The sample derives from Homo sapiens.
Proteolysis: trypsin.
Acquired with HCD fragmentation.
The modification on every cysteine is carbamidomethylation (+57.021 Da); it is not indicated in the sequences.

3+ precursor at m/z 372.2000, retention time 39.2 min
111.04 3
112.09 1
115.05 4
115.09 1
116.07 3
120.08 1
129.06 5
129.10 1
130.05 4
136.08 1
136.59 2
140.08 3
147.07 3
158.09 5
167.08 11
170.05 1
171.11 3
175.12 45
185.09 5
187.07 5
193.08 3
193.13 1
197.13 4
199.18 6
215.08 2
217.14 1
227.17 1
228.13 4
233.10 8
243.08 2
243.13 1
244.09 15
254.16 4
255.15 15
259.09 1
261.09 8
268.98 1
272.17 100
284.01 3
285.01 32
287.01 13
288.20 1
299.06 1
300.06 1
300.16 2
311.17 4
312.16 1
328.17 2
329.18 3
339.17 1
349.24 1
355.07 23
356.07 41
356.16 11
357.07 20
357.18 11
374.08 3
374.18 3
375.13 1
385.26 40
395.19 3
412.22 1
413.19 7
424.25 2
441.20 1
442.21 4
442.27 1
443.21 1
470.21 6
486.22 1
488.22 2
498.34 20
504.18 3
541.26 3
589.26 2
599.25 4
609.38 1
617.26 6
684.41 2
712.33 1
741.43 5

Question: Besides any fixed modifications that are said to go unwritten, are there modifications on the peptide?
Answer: No, none to report.

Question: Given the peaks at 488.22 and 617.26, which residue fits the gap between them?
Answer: The residue matching the gap of 129.04 is glutamate (E), residue mass 129.04.

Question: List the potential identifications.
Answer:
#1 EMLGGEIIPR [90%]

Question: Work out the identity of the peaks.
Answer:
112.09,immonium R-NH3
115.05,internal GG
136.59,y2++
158.09,y1-NH3+
171.11,internal LG
175.12,y1+
187.07,internal GE
193.13,y3++
199.18,internal II-CO
227.17,internal II
228.13,internal LGG
233.10,a2+
243.08,b2-H2O+
243.13,internal EI
244.09,internal GGE
255.15,y2-NH3+
261.09,b2+
272.17,y2+
300.16,internal GEI
356.16,b3-H2O+
357.18,internal LGGE
374.18,b3+
385.26,y3+
413.19,b4-H2O+
470.21,b5-H2O+
488.22,b5+
498.34,y4+
599.25,b6-H2O+
609.38,y5-H2O+
617.26,b6+
684.41,y6+
712.33,b7-H2O+
741.43,y7+

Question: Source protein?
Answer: DNA damage-binding protein 1 (DDB1, Q16531), residues 580 to 589.

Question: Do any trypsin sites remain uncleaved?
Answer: Zero.

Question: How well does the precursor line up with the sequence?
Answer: The calculated m/z is 372.2024, so the error is -6.3 ppm.

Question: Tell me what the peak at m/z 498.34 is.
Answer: m/z 498.34 is due to y4+, that is, the last 4 residues (IIPR), charge 1+.